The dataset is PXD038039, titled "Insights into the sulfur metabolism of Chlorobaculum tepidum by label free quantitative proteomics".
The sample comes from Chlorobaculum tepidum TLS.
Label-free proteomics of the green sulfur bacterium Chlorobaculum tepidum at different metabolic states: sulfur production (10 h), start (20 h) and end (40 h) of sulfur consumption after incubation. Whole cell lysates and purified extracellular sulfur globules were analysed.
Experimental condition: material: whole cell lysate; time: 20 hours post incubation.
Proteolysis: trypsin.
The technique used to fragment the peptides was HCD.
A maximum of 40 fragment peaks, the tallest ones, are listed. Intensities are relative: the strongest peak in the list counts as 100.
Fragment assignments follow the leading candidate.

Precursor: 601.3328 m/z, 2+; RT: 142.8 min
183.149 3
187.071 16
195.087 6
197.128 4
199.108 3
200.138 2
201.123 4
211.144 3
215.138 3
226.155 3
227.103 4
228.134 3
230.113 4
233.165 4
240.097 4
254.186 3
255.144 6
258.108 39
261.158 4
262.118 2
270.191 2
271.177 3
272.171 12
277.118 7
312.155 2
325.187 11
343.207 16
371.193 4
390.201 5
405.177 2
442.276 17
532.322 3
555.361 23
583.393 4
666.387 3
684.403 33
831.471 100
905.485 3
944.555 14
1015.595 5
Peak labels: y7 (831.471); b3 (258.108); y6 (684.403); y5 (555.361); y4 (442.276); b2 (187.071); y3 (343.207); y8 (944.555); y2 (272.171); internal FE (277.118); y2-17 (255.144); internal IFE (390.201); y9 (1015.595); b4 (371.193); a3 (230.113); internal IF (261.158); b3-18 (240.097); internal IF-28 (233.165); y6-18 (666.387)
Candidate: ADAIFELVAPR
Confidence: 99%
PTMs: none | Calculated mass: 1200.6503 Da | Error: +0.6 ppm | Backbone bonds with an ion: 8 of 10 | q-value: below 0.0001 | Protein's organism: Chlorobaculum tepidum | Precursor neutral mass: 1200.651 Da